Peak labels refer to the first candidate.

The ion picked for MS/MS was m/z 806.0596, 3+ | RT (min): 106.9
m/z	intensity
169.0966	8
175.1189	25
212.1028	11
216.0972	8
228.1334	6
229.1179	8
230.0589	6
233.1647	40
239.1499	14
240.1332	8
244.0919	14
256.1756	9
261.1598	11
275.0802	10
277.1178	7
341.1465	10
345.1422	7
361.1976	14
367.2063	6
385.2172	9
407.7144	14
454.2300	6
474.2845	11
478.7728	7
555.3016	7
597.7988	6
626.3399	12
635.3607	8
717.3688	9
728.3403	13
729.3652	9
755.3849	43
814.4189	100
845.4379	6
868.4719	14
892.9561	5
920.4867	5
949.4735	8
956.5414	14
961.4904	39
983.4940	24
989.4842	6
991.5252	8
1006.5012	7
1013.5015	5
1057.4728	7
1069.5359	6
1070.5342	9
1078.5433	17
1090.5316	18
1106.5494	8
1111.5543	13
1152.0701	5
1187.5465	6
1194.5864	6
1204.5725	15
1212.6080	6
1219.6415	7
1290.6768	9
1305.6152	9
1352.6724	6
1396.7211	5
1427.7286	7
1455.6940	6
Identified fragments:
* 175.1189 = y1 +R
* 361.1976 = y2 +W
* 474.2845 = y3 +L
* 717.3688 = y5 +NE
* 814.4189 = y6 +P
* 407.7144 = y6(2+)
* 961.4904 = y7 +F
* 1090.5316 = y8 +E
* 1204.5725 = y9 +N
* 1305.6152 = y10 +T
* 256.1756 = b2 +VR
* 555.3016 = b5 +PMA
* 626.3399 = b6 +A
* 755.3849 = b7 +E
* 868.4719 = b8 +I
* 983.4940 = b9 +D
* 1111.5543 = b10 +Q
* 1212.6080 = b11 +T
* 1455.6940 = b13 +NE
* 728.3403 = b13(2+)
* 1187.5465 = y9-NH3
* 239.1499 = b2-NH3
* 1194.5864 = b11-H2O
* 597.7988 = b11-H2O(2+)
* 212.1028 = int. PN
* 216.0972 = int. TN
* 229.1179 = int. ID
* 244.0919 = int. DQ
* 277.1178 = int. EF
* 341.1465 = int. PNE
* 345.1422 = int. DQT
* 454.2300 = int. PNEL
Proposed sequence: VRPMAAEIDQTNEFPNELWR
Probability: 99%
Modifications: none; Elemental formula: C106H162N30O33S; Calculated monoisotopic mass: 2415.1641 Da; Backbone bonds with an ion: 15 of 19; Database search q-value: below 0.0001; Protein: Isovaleryl-CoA dehydrogenase, mitochondrial (ivD, Q5LPQ5); Position in protein: 29-48; Protein's organism: Ruegeria pomeroyi; Observed mass: 2415.157 Da; Order taken from the database: V1-R2, P3-A5, N16-E17
Likely also present: IFGSIDEVQHALDAGEVHLHTK [z=3] - b2 261.1598, y3 385.2172, y5 635.3607, y8 920.4867, y9 991.5252, y10 1106.5494, y11 1219.6415, y12 1290.6768, y13 1427.7286

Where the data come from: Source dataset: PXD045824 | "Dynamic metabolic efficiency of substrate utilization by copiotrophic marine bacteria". Species listed for the study: Alteromonas macleodii and Ruegeria pomeroyi DSS-3. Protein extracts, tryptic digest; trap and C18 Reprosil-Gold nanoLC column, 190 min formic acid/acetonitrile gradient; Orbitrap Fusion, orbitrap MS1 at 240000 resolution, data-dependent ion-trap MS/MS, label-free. Experimental condition: strain: DSS-3; material: cells; medium: acetate. The protease here was trypsin. Mass spectrometer used: Orbitrap Fusion.